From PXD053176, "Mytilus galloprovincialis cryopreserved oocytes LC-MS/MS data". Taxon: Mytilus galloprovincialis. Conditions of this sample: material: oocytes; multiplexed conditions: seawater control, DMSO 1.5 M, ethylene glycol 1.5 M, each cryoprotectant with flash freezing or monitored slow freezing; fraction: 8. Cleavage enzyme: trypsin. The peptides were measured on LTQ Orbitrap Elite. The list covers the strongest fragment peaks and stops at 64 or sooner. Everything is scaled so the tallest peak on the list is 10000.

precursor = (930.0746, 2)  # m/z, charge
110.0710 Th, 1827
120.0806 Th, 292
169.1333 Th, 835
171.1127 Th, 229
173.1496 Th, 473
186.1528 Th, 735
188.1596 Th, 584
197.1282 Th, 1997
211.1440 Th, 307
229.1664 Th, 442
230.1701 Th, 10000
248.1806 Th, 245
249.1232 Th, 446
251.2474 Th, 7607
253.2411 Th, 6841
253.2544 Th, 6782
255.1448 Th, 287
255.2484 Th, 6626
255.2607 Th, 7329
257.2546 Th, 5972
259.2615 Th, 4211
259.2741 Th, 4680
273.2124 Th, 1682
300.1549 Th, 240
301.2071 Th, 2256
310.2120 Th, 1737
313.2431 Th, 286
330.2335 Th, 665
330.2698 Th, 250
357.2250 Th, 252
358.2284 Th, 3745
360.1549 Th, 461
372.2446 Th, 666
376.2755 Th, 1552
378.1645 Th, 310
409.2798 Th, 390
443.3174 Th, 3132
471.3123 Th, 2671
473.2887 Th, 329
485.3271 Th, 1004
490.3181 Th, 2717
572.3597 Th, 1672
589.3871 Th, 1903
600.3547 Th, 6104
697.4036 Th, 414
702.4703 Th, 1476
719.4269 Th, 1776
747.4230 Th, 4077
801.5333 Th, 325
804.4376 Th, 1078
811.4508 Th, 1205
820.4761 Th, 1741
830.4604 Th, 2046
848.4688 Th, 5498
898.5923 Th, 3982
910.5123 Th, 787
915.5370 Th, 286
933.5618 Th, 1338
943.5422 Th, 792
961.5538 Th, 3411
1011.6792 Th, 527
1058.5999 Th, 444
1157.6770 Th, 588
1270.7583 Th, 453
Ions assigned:
ion	m/z
y1 +K[+229.1629]	376.2755
y2 +N	490.3181
y3 +V	589.3871
y4 +L	702.4703
y5 +V	801.5333
y6 +P	898.5923
y7 +L	1011.6792
b1 +[+229.1629]-A	301.2071
b2 +G	358.2284
b3 +I	471.3123
b4 +E	600.3547
b5 +F	747.4230
b6 +T	848.4688
b7 +L	961.5538
b8 +P	1058.5999
b9 +V	1157.6770
b10 +L	1270.7583
y2-NH3	473.2887
y3-NH3	572.3597
b6-H2O	830.4604
b7-H2O	943.5422
a1	273.2124
a2	330.2335
a3	443.3174
a5	719.4269
a6	820.4761
a7	933.5618
internal GIE	300.1549
internal LPV	310.2120
internal EFT-H2O	360.1549
internal EFT	378.1645
internal PVLV	409.2798
immonium F	120.0806
cleaved tag	230.1701
Best candidate: [+229.1629]-AGIEFTLPVLVNK[+229.1629] (99%)
Modifications: a TMT 6/10/11-plex tag on the N-terminus and a TMT 6/10/11-plex tag on K13
Chemical formula: C82[13C]8H149N17[15N]2O22
Bond coverage: 12 of 12
Protein match: Lysosome-associated membrane glycoprotein 5 (MGAL_10B008084, A0A8B6C5E3)